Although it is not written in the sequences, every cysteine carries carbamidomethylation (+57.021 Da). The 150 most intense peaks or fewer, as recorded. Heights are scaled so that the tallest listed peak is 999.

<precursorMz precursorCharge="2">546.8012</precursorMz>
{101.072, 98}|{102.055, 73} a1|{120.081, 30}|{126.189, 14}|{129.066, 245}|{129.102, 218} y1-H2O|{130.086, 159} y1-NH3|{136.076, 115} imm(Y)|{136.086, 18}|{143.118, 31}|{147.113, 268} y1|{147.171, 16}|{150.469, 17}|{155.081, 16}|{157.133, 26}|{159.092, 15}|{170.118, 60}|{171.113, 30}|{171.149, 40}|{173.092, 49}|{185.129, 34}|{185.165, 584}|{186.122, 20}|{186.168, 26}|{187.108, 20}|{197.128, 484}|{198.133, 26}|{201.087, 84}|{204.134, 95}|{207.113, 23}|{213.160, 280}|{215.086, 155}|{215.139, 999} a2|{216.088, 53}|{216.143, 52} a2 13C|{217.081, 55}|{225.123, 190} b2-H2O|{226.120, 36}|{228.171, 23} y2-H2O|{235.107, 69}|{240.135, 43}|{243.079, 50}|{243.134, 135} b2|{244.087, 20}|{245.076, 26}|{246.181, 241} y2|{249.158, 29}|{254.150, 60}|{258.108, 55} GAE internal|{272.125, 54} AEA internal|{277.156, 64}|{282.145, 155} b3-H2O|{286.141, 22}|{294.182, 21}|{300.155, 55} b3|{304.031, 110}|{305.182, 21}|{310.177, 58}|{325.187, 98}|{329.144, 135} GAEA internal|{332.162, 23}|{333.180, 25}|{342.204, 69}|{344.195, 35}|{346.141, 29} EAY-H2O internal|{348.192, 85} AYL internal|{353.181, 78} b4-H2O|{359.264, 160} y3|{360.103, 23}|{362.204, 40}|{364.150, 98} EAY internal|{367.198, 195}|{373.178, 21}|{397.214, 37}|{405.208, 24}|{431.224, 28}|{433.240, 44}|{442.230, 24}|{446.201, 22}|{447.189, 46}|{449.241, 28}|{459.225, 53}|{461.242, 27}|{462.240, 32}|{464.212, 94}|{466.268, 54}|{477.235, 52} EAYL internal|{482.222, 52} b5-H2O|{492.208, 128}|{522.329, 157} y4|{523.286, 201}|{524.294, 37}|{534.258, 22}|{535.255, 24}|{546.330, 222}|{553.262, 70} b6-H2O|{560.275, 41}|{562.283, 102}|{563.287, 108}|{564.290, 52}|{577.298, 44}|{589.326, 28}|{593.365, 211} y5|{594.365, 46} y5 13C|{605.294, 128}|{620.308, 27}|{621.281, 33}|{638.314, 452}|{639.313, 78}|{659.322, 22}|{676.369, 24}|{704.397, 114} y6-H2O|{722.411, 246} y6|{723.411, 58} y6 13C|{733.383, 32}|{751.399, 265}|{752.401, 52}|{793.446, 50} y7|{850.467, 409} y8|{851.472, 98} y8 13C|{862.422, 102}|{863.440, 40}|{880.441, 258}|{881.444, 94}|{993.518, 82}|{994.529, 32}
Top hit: EIGAEAYLVK
Conf.: 99%
Alternative assignments: none found
Modifications: none | Precursor error: +1.4 ppm | Cleavages seen: 8 of 9 | Protein match: CheW-like protein (HCBAA847_2082, A0AAI8QHZ8) | Protein positions: 292-301 | Species: Helicobacter cinaedi | Neutral mass: 1091.588 Da | Order taken from the database: E1-I2

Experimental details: The sample under study is from Helicobacter cinaedi CCUG 18818 = ATCC BAA-847. Conditions of this sample: strain: ATCC BAA-847. The digest was prepared with trypsin. Measured on Q Exactive HF.